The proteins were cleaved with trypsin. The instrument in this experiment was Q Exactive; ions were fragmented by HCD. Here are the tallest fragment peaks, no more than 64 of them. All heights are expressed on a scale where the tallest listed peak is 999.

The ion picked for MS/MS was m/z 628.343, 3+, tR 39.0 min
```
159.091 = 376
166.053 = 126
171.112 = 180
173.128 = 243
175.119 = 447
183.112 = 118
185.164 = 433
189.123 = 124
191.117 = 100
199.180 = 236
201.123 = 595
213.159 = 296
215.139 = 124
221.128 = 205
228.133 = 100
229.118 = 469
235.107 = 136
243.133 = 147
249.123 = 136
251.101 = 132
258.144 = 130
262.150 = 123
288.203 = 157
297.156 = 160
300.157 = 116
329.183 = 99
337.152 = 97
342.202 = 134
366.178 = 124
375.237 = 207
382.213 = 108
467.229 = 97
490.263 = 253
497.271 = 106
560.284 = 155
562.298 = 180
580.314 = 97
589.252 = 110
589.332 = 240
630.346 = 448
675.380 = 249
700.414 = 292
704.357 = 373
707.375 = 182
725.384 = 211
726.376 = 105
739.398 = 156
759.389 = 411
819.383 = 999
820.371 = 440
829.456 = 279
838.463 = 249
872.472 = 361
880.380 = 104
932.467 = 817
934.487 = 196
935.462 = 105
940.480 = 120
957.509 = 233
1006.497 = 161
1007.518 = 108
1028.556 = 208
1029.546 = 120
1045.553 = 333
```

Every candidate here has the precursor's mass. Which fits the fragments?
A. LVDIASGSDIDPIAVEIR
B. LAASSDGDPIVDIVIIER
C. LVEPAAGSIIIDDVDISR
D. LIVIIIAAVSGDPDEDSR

LVEPAAGSIIIDDVDISR, candidate C.

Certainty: 0.99
Fragment matches: y1 (175.119), y2 (262.150), y3 (375.237), y4 (490.263), y5 (589.332), y6 (704.357), y7 (819.383), y8 (932.467), y9 (1045.553), b2 (213.159), b3 (342.202), b8 (725.384), b9 (838.463), b8-H2O (707.375), a2 (185.164), internal GSI (258.144), internal PAAG (297.156), internal AGSI (329.183), internal PAAGSI (497.271)